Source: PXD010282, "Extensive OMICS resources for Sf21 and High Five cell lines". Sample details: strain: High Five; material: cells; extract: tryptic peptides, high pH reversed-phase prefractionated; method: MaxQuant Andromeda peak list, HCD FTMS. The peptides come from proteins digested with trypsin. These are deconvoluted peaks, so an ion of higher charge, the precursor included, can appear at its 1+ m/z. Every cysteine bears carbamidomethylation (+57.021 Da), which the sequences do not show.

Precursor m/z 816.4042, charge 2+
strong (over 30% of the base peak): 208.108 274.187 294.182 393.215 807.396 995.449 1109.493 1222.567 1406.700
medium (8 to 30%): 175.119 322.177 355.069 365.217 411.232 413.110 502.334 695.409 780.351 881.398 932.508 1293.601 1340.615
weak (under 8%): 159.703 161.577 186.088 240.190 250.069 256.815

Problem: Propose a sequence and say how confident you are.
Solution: QPIALNNTFEDDVR - 0.99

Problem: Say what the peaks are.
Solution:
y1	175.12
b2-H2O	208.11
y2	274.19
b3-NH3	322.18
b4-NH3	393.22
y6	780.35
prec-H2O++	807.40
y7	881.40
y8	995.45
y9	1109.49
y10	1222.57
y11	1293.60
b12-H2O	1340.62
y12	1406.70

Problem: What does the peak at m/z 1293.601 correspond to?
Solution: m/z: 1293.601 | Ion: y11 | Description: the last 11 residues (ALNNTFEDDVR), charge 1+

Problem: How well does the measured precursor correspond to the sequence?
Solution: The calculated m/z comes out at 816.4048, for an error of -0.8 ppm.